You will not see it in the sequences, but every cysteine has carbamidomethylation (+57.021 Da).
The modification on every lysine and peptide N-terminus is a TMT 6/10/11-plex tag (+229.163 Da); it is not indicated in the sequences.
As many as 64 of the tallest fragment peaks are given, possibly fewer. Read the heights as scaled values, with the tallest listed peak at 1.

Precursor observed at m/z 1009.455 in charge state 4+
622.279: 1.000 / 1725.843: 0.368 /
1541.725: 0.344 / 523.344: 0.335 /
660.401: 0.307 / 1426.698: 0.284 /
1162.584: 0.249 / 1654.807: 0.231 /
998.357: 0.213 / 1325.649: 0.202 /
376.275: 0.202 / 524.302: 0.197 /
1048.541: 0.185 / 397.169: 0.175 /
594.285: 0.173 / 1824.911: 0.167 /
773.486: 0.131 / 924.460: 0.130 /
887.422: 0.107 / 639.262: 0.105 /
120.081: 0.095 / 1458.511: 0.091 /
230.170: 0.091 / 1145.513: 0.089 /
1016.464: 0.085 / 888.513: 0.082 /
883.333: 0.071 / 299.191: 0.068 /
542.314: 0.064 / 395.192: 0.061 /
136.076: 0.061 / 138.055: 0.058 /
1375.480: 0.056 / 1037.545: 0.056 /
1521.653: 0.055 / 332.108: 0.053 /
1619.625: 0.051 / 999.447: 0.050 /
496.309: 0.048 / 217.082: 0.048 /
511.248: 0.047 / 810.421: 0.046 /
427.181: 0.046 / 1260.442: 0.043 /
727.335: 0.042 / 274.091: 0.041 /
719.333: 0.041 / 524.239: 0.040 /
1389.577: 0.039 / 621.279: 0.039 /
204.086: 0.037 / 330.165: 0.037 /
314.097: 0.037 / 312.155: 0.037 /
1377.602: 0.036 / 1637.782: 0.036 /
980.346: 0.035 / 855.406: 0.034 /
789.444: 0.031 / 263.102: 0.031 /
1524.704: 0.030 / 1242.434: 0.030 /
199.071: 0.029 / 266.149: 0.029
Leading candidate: S(ph)PQPPAEEDEDDFDDTLVAIDTYNCDLHFK - 0.99
Matched intensity: 82%; Cleavages seen: 21 of 29; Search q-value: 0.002; Taxon: Homo sapiens; Precursor neutral mass: 4033.791 Da; Stretches of unproven order: P2-Q3, P5-A6, D9-E10, F13-L17
Interpreted peaks: 120.08 is immonium F; 136.08 is immonium Y; 199.07 is internal DT-H2O; 217.08 is internal DT; 230.17 is cleaved tag; 263.10 is internal DF; 266.15 is internal PPA; 312.16 is internal DTL-H2O; 314.10 is internal DDT-H2O; 330.17 is internal DTL; 332.11 is internal DDT; 376.28 is y1; 395.19 is internal PPAE; 397.17 is b1; 427.18 is internal PAEE; 523.34 is y2; 524.24 is internal PPAEE; 524.30 is b3-H3PO4; 594.29 is a3; 622.28 is b3; 639.26 is internal PPAEED; 660.40 is y3; 719.33 is b4; 773.49 is y4; 789.44 is b6-H3PO4; 887.42 is b6; 888.51 is y5; 1016.46 is b7; 1048.54 is y6; 1145.51 is b8; 1162.58 is y7; 1325.65 is y8; 1389.58 is b10; 1426.70 is y9; 1521.65 is b12-H3PO4; 1524.70 is y10-NH3; 1541.73 is y10; 1619.63 is b12; 1637.78 is y11-NH3; 1654.81 is y11; 1725.84 is y12; 1824.91 is y13

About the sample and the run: The sample was obtained from Homo sapiens. Recorded for this sample: strain: hiPSC-derived retinal pigment epithelium (from IMR-90 fibroblast iPSCs); material: cells. Proteins were cut into peptides with trypsin. The instrument in this experiment was Q Exactive. Where isotope peaks gave a fragment's charge, it was converted to its singly charged m/z.